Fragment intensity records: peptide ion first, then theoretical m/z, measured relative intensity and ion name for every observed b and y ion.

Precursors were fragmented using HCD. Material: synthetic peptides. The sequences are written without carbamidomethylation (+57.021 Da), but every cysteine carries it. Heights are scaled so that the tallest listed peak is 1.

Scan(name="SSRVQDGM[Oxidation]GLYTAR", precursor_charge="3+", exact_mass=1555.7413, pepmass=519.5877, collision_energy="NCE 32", peaks=[(175.1190, 0.09, "y(1)"), (246.1561, 0.05, "y(2)"), (255.6372, 0.03, "y(4)++"), (331.1725, 0.05, "b(3)"), (337.1668, 0.01, "b(6)++"), (347.2037, 0.24, "y(3)"), (365.6776, 0.06, "b(7)++"), (430.2408, 0.04, "b(4)"), (439.1953, 0.04, "b(8)++"), (467.7060, 0.03, "b(9)++"), (510.2671, 1.00, "y(4)"), (558.2994, 0.08, "b(5)"), (623.3511, 0.12, "y(5)"), (673.3264, 0.15, "b(6)"), (680.3726, 0.54, "y(6)"), (691.8459, 0.01, "y(12)++"), (730.3478, 0.29, "b(7)"), (735.3619, 0.01, "y(13)++"), (827.4080, 0.02, "y(7)"), (877.3832, 0.04, "b(8)"), (884.4294, 0.01, "y(8)"), (934.4047, 0.17, "b(9)"), (1047.4888, 0.02, "b(10)")])

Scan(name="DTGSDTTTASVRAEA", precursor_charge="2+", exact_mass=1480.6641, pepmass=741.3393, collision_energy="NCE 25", peaks=[(217.0819, 0.31, "b(2)"), (274.1034, 0.06, "b(3)"), (290.1347, 0.10, "y(3)"), (361.1354, 0.31, "b(4)"), (446.2358, 0.58, "y(4)"), (476.1623, 0.22, "b(5)"), (545.3042, 0.23, "y(5)"), (577.2100, 0.40, "b(6)"), (596.7756, 0.07, "b(12)++"), (632.3362, 0.99, "y(6)"), (678.2577, 0.19, "b(7)"), (683.8259, 0.10, "y(14)++"), (696.8155, 0.41, "b(14)++"), (703.3734, 0.79, "y(7)"), (779.3054, 0.13, "b(8)"), (804.4210, 1.00, "y(8)"), (850.3425, 0.12, "b(9)"), (905.4687, 0.80, "y(9)"), (1006.5164, 0.52, "y(10)"), (1121.5433, 0.45, "y(11)"), (1192.5441, 0.13, "b(12)"), (1208.5753, 0.18, "y(12)"), (1263.5812, 0.06, "b(13)"), (1265.5968, 0.24, "y(13)")])

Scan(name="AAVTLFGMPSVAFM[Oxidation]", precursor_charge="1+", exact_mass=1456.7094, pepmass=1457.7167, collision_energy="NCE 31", peaks=[(166.0532, 0.45, "y(1)"), (242.1499, 0.08, "b(3)"), (313.1216, 0.71, "y(2)"), (343.1976, 0.13, "b(4)"), (384.1588, 0.37, "y(3)"), (456.2816, 0.15, "b(5)"), (483.2272, 0.16, "y(4)"), (660.3715, 0.22, "b(7)"), (667.3120, 1.00, "y(6)"), (791.4120, 0.12, "b(8)")])

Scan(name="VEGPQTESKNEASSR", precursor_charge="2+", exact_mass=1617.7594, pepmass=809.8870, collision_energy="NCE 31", peaks=[(175.1190, 0.03, "y(1)"), (229.1183, 0.04, "b(2)"), (262.1510, 0.02, "y(2)"), (286.1397, 0.03, "b(3)"), (349.1830, 0.04, "y(3)"), (420.2201, 0.08, "y(4)"), (511.2511, 0.02, "b(5)"), (549.2627, 0.04, "y(5)"), (554.7651, 0.01, "y(10)++"), (618.7944, 0.01, "y(11)++"), (663.3057, 0.12, "y(6)"), (667.3207, 0.29, "y(12)++"), (695.8315, 1.00, "y(13)++"), (741.3414, 0.02, "b(7)"), (760.3528, 0.20, "y(14)++"), (791.4006, 0.07, "y(7)"), (878.4326, 0.21, "y(8)"), (956.4683, 0.01, "b(9)"), (1007.4752, 0.15, "y(9)"), (1108.5229, 0.19, "y(10)"), (1199.5538, 0.02, "b(11)"), (1236.5815, 0.04, "y(11)"), (1333.6343, 0.02, "y(12)"), (1390.6558, 0.06, "y(13)")])

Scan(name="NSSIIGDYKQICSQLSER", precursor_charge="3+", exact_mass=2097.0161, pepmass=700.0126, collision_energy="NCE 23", peaks=[(202.0822, 0.25, "b(2)"), (289.1143, 0.07, "b(3)"), (391.1936, 0.03, "y(3)"), (402.1983, 0.16, "b(4)"), (440.2031, 0.03, "y(7)++"), (504.2776, 0.03, "y(4)"), (515.2824, 0.10, "b(5)"), (553.7775, 0.04, "b(10)++"), (624.8219, 0.04, "y(10)++"), (632.3362, 0.03, "y(5)"), (706.3536, 0.13, "y(11)++"), (719.3682, 0.08, "y(6)"), (763.8670, 0.10, "y(12)++"), (792.3777, 0.95, "y(13)++"), (848.9198, 1.00, "y(14)++"), (879.3989, 0.12, "y(7)"), (905.4618, 0.28, "y(15)++"), (948.9778, 0.45, "y(16)++"), (992.4830, 0.07, "y(8)"), (1106.5476, 0.02, "b(10)")])

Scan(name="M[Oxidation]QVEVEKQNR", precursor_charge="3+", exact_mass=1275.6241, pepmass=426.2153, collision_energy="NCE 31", peaks=[(175.1190, 0.25, "y(1)"), (209.1139, 0.01, "y(3)++"), (273.1613, 0.33, "y(4)++"), (276.1013, 0.22, "b(2)"), (289.1619, 0.33, "y(2)"), (337.6826, 0.21, "y(5)++"), (375.1697, 0.30, "b(3)"), (387.2169, 0.66, "y(6)++"), (417.2205, 1.00, "y(3)"), (451.7382, 0.98, "y(7)++"), (501.2724, 0.87, "y(8)++"), (504.2122, 0.13, "b(4)"), (545.3154, 0.75, "y(4)"), (565.3016, 0.04, "y(9)++"), (603.2807, 0.03, "b(5)"), (674.3580, 0.61, "y(5)"), (773.4265, 0.30, "y(6)"), (902.4690, 0.18, "y(7)")])

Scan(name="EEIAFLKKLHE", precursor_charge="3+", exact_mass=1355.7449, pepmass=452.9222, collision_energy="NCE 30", peaks=[(148.0604, 0.05, "y(1)"), (259.0925, 0.03, "b(2)"), (285.1194, 0.11, "y(2)"), (327.7003, 0.03, "y(5)++"), (384.2423, 0.22, "y(6)++"), (398.2034, 0.05, "y(3)"), (457.7766, 0.39, "y(7)++"), (493.2951, 1.00, "y(8)++"), (526.2984, 0.09, "y(4)"), (549.8372, 0.36, "y(9)++"), (605.3531, 0.06, "b(10)++"), (614.3585, 0.04, "y(10)++"), (654.3933, 0.14, "y(5)"), (767.4774, 0.12, "y(6)"), (914.5458, 0.04, "y(7)"), (985.5829, 0.01, "y(8)")])

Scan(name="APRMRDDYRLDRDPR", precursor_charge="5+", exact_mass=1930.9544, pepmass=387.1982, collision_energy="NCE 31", peaks=[(175.1190, 0.17, "y(1)"), (272.1717, 1.00, "y(2)"), (306.6736, 0.02, "b(5)++"), (364.1966, 0.67, "y(8)+++"), (386.2090, 0.10, "y(6)++"), (387.1987, 0.24, "y(3)"), (387.8576, 0.01, "b(9)+++"), (402.5389, 0.02, "y(9)+++"), (421.7005, 0.96, "b(7)++"), (463.8946, 0.04, "b(11)+++")])

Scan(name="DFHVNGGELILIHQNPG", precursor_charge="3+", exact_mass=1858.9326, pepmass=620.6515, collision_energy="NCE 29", peaks=[(173.0921, 1.00, "y(2)"), (287.1350, 0.04, "y(3)"), (400.1616, 0.23, "b(3)"), (428.6828, 0.04, "b(8)++"), (485.2249, 0.09, "b(9)++"), (499.2299, 0.15, "b(4)"), (541.7669, 0.04, "b(10)++"), (552.2525, 0.11, "y(5)"), (613.2729, 0.06, "b(5)"), (665.3365, 0.17, "y(6)"), (670.2944, 0.02, "b(6)"), (723.3804, 0.09, "b(13)++"), (727.3158, 0.09, "b(7)"), (778.4206, 0.26, "y(7)"), (787.4097, 0.19, "b(14)++"), (844.4312, 0.38, "b(15)++"), (856.3584, 0.55, "b(8)"), (891.5047, 0.11, "y(8)"), (969.4424, 0.51, "b(9)"), (1082.5265, 0.21, "b(10)"), (1195.6106, 0.04, "b(11)"), (1308.6947, 0.04, "b(12)")])

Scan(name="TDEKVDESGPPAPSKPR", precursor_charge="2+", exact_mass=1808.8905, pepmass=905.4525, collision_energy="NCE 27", peaks=[(272.1717, 0.20, "y(2)"), (573.2878, 0.20, "b(5)"), (584.3515, 0.60, "y(5)"), (688.3148, 0.40, "b(6)"), (732.8939, 0.40, "y(14)++"), (797.4152, 1.00, "y(15)++"), (849.4941, 0.60, "y(8)"), (906.5156, 0.40, "y(9)"), (993.5476, 0.40, "y(10)"), (1122.5902, 0.40, "y(11)"), (1226.5536, 0.20, "b(12)"), (1237.6172, 0.60, "y(12)"), (1336.6855, 0.40, "y(13)")])

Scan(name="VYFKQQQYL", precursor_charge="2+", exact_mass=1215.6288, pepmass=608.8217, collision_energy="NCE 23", peaks=[(132.1019, 0.06, "y(1)"), (263.1390, 0.65, "b(2)"), (295.1652, 0.52, "y(2)"), (410.2074, 0.11, "b(3)"), (423.2238, 0.07, "y(3)"), (461.7427, 0.35, "b(7)++"), (477.7558, 0.06, "y(7)++"), (538.3024, 0.03, "b(4)"), (543.2744, 0.39, "b(8)++"), (551.2824, 0.04, "y(4)"), (559.2875, 0.14, "y(8)++"), (666.3610, 0.06, "b(5)"), (679.3409, 0.03, "y(5)"), (794.4196, 0.18, "b(6)"), (807.4359, 0.23, "y(6)"), (922.4781, 0.76, "b(7)"), (954.5043, 1.00, "y(7)"), (1085.5415, 0.09, "b(8)"), (1117.5676, 0.13, "y(8)")])

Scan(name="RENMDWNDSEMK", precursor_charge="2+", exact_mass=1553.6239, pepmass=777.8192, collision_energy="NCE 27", peaks=[(147.1128, 0.43, "y(1)"), (278.1533, 0.86, "y(2)"), (494.2279, 0.57, "y(4)"), (646.2614, 0.71, "b(5)"), (832.3406, 0.14, "b(6)"), (909.3771, 0.43, "y(7)"), (946.3836, 0.14, "b(7)"), (1061.4105, 0.71, "b(8)"), (1277.4851, 1.00, "b(10)"), (1408.5256, 0.43, "b(11)")])

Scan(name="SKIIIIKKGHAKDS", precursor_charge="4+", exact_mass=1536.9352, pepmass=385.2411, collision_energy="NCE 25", peaks=[(106.0499, 0.06, "y(1)"), (216.1343, 0.25, "b(2)"), (221.0768, 0.02, "y(2)"), (307.6483, 0.04, "y(6)++"), (328.5259, 0.12, "y(9)+++"), (329.2183, 0.15, "b(3)"), (349.1718, 0.04, "y(3)"), (366.2206, 0.11, "y(10)+++"), (371.6957, 0.10, "y(7)++"), (373.5851, 0.14, "b(10)+++"), (403.9153, 0.16, "y(11)+++"), (420.2089, 0.10, "y(4)"), (435.7432, 0.60, "y(8)++"), (439.9625, 0.08, "b(12)+++"), (441.6100, 0.74, "y(12)+++"), (442.3024, 0.52, "b(4)"), (478.3048, 0.13, "b(13)+++"), (484.3083, 0.64, "y(13)+++"), (492.2853, 0.88, "y(9)++"), (548.8273, 1.00, "y(10)++"), (555.3865, 0.19, "b(5)"), (605.3693, 0.33, "y(11)++"), (614.2892, 0.10, "y(6)"), (661.9114, 0.04, "y(12)++"), (742.3842, 0.15, "y(7)"), (870.4792, 0.08, "y(8)")])